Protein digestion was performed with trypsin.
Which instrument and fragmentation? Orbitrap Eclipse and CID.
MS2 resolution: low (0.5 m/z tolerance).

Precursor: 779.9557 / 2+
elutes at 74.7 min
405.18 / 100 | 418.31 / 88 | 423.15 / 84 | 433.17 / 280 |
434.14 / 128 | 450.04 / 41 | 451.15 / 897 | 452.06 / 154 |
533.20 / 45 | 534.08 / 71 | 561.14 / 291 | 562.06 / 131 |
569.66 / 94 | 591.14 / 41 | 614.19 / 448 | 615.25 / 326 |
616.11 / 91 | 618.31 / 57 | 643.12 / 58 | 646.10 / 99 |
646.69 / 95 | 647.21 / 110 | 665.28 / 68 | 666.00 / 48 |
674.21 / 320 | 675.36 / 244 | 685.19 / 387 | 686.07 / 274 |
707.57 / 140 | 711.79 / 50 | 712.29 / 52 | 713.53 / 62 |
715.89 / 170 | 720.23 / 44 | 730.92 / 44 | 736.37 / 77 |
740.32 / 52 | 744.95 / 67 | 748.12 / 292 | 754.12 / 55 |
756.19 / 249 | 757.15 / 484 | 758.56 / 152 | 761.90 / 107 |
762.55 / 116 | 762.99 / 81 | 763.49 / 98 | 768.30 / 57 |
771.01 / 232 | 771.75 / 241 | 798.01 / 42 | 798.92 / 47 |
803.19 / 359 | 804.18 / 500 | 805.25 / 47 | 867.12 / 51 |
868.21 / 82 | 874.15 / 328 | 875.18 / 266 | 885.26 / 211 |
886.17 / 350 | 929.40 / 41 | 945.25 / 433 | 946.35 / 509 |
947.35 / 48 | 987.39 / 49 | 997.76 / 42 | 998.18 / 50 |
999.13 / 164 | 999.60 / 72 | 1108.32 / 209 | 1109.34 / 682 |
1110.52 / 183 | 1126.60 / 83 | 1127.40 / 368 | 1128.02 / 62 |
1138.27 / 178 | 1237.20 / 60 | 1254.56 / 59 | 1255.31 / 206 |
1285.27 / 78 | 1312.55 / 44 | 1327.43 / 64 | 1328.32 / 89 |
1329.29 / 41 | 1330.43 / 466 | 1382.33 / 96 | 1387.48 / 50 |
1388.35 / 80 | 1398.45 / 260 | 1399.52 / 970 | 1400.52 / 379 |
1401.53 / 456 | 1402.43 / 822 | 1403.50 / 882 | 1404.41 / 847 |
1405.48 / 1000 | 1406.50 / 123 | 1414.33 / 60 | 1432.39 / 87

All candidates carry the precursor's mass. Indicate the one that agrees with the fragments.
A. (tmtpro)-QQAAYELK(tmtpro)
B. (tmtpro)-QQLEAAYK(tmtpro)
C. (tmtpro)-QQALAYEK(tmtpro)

B, (tmtpro)-QQLEAAYK(tmtpro).

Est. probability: 0.99
Interpreted peaks: {"y1": 451.15, "y2": 614.19, "b6": 945.25, "y3": 685.19, "b4": 803.19, "b3": 674.21, "b2": 561.14, "b1 or y1-H2O": 433.17, "y4": 756.19, "prec-H2O 2+": 771.01, "y5": 885.26, "b7": 1108.32, "y1 13C": 452.06, "b2 13C": 562.06, "a1": 405.18, "y7": 1126.60, "a2": 533.20}